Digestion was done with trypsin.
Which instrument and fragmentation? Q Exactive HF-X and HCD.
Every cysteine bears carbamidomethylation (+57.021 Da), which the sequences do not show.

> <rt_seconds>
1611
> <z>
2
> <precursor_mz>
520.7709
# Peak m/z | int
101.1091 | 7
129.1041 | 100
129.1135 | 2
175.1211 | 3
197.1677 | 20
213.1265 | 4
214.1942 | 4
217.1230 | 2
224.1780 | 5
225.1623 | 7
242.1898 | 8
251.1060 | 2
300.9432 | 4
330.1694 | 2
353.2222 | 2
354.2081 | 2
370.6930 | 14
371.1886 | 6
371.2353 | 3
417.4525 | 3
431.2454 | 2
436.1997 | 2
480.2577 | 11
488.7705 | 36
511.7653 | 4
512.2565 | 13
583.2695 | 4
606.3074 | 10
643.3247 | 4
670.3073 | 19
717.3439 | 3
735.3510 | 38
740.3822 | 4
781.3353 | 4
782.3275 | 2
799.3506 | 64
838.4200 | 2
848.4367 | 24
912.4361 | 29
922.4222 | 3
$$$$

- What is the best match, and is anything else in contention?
  KIESFM(+15.99)NR
Confidence in the match: 99%

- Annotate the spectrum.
  101.11 a1, 129.11 immonium R, 175.12 y1, 214.19 a2, 224.18 b2-H2O, 225.16 b2-NH3, 242.19 b2, 330.17 int(IES), 353.22 b3-H2O, 354.21 b3-NH3, 371.24 b3, 436.20 y3, 488.77 precursor-CH4SO 2+, 511.77 precursor-H2O 2+, 512.26 precursor-NH3 2+, 583.27 y4, 606.31 y5-CH4SO, 670.31 y5, 735.35 b6-NH3, 781.34 y6-H2O, 782.33 y6-NH3, 799.35 y6, 848.44 y7-CH4SO, 912.44 y7

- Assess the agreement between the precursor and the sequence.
  The calculated m/z equals 520.7633; accordingly, the error equals +14.6 ppm.

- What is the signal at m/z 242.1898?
  m/z 242.1898 is b2: the first 2 residues (KI), charge 1+.

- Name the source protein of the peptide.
  YtxH domain-containing protein (RAK27_12110, A0AAW9JV24, Carnobacterium maltaromaticum), residues 32 to 39.

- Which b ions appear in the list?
  b2 and b3.